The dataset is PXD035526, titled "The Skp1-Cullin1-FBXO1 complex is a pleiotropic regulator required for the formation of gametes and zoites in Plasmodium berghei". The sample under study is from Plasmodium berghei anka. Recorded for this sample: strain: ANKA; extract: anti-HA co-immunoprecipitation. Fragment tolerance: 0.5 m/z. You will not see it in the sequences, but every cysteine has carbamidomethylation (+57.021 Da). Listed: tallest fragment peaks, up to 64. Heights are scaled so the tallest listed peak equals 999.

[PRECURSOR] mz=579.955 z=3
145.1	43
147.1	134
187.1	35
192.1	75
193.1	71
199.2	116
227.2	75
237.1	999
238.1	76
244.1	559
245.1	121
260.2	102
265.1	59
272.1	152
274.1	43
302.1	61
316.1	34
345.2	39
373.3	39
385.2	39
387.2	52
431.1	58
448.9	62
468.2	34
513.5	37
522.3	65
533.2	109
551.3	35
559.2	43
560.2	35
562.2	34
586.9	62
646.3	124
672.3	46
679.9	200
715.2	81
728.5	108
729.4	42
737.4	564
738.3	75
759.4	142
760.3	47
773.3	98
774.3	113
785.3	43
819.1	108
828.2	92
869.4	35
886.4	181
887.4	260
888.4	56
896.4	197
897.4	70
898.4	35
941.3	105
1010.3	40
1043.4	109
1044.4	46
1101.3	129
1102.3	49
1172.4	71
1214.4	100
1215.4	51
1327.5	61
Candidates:
1. TYN[+0.9840]GEEFHLLCLLK: near certain, 99%
Modifications: deamidation on N3
Formula: C79H120N18O24S
Share of listed intensity explained: 49%
Observed mass: 1736.843 Da
Order not fixed by the main ion series: G4-E5
Assignments:
145.1	43 "none"
147.1	134 "y1"
187.1	35 "y3^2"
192.1	75 "none"
193.1	71 "none"
199.2	116 "none"
227.2	75 "none"
237.1	999 "a2"
238.1	76 "none"
244.1	559 "none"
245.1	121 "none"
260.2	102 "y2"
265.1	59 "b2"
272.1	152 "none"
274.1	43 "none"
302.1	61 "none"
316.1	34 "none"
345.2	39 "none"
373.3	39 "y3"
385.2	39 "none"
387.2	52 "none"
431.1	58 "none"
448.9	62 "y7^2"
468.2	34 "none"
513.5	37 "none"
522.3	65 "y8^2"
533.2	109 "y4"
551.3	35 "none"
559.2	43 "none"
560.2	35 "none"
562.2	34 "none"
586.9	62 "y9^2"
646.3	124 "y5"
672.3	46 "none"
679.9	200 "y11^2"
715.2	81 "none"
728.5	108 "y12-H2O^2"
729.4	42 "none"
737.4	564 "y12^2"
738.3	75 "none"
759.4	142 "y6"
760.3	47 "y6 iso1"
773.3	98 "none"
774.3	113 "none"
785.3	43 "none"
819.1	108 "y13^2"
828.2	92 "none"
869.4	35 "none"
886.4	181 "none"
887.4	260 "none"
888.4	56 "none"
896.4	197 "y7"
897.4	70 "y7 iso1"
898.4	35 "none"
941.3	105 "none"
1010.3	40 "none"
1043.4	109 "y8"
1044.4	46 "y8 iso1"
1101.3	129 "none"
1102.3	49 "none"
1172.4	71 "y9"
1214.4	100 "none"
1215.4	51 "none"
1327.5	61 "none"